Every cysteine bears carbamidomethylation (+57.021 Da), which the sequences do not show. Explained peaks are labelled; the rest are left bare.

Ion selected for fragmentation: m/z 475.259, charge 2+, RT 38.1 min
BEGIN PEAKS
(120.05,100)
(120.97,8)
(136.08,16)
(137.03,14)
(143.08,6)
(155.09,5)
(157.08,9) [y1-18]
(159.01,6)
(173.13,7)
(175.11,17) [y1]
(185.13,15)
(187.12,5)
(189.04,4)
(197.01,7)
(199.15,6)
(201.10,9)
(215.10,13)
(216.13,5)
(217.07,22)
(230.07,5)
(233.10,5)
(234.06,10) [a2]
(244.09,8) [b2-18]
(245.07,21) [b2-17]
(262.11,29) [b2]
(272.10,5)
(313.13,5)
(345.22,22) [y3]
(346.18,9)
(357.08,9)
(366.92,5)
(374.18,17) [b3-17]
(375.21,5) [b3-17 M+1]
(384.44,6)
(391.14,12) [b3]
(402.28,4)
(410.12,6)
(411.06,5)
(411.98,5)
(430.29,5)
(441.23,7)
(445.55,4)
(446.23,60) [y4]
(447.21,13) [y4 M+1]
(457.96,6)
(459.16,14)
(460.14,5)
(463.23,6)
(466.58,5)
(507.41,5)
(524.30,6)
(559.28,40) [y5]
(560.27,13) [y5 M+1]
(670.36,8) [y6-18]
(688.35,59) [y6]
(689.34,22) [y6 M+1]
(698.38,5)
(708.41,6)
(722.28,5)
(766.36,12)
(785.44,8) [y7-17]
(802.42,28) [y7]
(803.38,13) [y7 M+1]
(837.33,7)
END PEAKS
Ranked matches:
  FNELTGLR (confidence 0.99)
Share of listed intensity explained: 50%
Backbone bonds with an ion: 6 of 7
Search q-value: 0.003
Species: Saccharomyces cerevisiae
Order not shown by the fragments: G6-L7

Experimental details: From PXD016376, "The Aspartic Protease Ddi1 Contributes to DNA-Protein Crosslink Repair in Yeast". The biological source of the sample is Saccharomyces cerevisiae. The sample: material: chromatin fraction. Proteolysis: trypsin. Instrument and fragmentation method: Orbitrap Fusion, HCD. MS2 resolution: low (0.5 m/z tolerance).